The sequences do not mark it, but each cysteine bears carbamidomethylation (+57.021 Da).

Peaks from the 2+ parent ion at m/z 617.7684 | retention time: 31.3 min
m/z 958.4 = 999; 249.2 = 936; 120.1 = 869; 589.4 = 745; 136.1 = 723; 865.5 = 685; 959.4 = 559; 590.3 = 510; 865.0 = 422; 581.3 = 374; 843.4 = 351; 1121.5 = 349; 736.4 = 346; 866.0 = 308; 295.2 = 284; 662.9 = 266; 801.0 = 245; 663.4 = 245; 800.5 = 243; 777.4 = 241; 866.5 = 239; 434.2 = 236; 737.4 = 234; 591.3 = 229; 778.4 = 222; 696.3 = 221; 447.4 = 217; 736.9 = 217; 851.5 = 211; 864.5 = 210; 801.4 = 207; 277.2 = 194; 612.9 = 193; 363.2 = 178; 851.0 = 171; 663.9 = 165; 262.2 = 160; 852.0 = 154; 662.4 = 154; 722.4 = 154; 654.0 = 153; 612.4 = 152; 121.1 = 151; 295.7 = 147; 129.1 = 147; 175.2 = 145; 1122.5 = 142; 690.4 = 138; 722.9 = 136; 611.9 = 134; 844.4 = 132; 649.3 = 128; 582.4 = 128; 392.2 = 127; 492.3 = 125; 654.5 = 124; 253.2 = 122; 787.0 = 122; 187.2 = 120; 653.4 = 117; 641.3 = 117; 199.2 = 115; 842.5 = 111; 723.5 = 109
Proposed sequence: LYDFDFGDDK
Match probability: 99%
Modified residues: none | Molecular formula: C57H75N11O20 | Monoisotopic mass: 1233.5190 Da | Error: +2.6 ppm | Bond coverage: 7 of 9 | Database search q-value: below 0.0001 | Source protein: Cytidylate kinase (cmk, A9A5A2) | Residues: 148-157 | Taxon: Nitrosopumilus maritimus | Observed mass: 1233.522 Da | Residues the ladder does not order: G7-D8, D9-K10
Marked peaks: 262.2: y2; 434.2: y4; 581.3: y5; 696.3: y6; 843.4: y7; 958.4: y8; 1121.5: y9; 277.2: b2; 392.2: b3; 654.5: b5; 129.1: y1-H2O; 249.2: a2; 120.1: F immonium; 136.1: Y immonium; 582.4: y5 isotope; 844.4: y7 isotope; 959.4: y8 isotope; 1122.5: y9 isotope

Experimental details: Species of origin: Nitrosopumilus maritimus SCM1. Sample details: strain: SCM1; material: whole cells; medium: trace metal clean medium with 1 mM ammonia. Protease used: trypsin. Note that the instrument was Orbitrap Fusion. Fragment tolerance: 0.5 m/z.